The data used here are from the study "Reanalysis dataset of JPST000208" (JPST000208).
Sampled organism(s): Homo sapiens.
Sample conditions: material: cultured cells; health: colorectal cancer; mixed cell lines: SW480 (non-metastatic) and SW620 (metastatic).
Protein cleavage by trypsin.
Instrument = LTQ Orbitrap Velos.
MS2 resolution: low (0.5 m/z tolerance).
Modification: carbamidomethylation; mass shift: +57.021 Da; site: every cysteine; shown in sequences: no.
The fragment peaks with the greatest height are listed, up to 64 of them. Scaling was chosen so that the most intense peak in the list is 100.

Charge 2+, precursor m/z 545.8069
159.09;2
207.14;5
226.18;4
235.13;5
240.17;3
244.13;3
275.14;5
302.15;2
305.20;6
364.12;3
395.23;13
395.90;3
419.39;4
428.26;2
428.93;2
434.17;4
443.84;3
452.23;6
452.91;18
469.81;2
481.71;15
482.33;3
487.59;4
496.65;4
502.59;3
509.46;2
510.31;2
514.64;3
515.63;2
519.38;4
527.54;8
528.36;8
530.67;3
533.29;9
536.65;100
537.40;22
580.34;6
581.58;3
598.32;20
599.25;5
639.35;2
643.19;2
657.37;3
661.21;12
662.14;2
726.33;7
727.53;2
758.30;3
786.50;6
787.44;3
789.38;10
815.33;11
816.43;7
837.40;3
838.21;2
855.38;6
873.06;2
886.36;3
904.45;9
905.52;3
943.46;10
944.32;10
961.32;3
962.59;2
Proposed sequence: SVDKKVESAK (confidence 90%)
Modified residues: none
Chemical formula: C46H83N13O17
Monoisotopic mass: 1089.6030 Da
Bond coverage: 6 of 9
Measured neutral mass: 1089.599 Da
Fragment ions:
159.09: a2
302.15: b3
305.20: y3
395.23: y7++
434.17: y4
452.91: y8++
533.29: y5
536.65: prec-H2O++
639.35: b6-H2O
657.37: b6
661.21: y6
662.14: y6 isotope
786.50: b7
787.44: b7 isotope
789.38: y7
855.38: b8-H2O
886.36: y8-H2O
904.45: y8
905.52: y8 isotope